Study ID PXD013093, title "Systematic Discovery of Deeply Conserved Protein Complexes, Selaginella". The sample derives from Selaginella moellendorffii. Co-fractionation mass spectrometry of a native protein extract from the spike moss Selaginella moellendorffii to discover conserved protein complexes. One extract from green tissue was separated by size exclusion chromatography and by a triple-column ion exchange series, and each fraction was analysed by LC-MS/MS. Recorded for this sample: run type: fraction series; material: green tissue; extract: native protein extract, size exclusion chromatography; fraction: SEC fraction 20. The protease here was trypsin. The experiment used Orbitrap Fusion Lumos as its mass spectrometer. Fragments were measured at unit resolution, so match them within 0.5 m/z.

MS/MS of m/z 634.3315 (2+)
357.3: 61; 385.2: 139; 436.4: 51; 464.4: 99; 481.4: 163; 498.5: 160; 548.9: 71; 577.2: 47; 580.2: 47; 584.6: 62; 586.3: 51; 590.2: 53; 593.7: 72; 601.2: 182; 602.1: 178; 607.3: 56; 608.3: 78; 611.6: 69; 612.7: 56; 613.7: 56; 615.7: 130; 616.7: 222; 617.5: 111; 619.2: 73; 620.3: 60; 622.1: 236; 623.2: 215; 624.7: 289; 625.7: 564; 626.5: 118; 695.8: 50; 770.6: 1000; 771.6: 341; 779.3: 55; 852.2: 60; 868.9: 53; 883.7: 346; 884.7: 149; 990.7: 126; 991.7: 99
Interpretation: GNNVIPNQHFK - good, 90%
Modified residues: none; Chemical formula: C56H86N18O16; Precursor error: +1.2 ppm; Matched intensity: 49%; Bond coverage: 3 of 10; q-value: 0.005; Residues the ladder does not order: G1-N2, N3-V4, P6-K11
Interpreted peaks: y6 (770.6) | y7 (883.7) | y9²⁺ (548.9) | b4 (385.2) | b5 (498.5) | b5-NH3 (481.4) | a4 (357.3) | precursor-H2O²⁺ (625.7) | y6 isotope (771.6) | y7 isotope (884.7)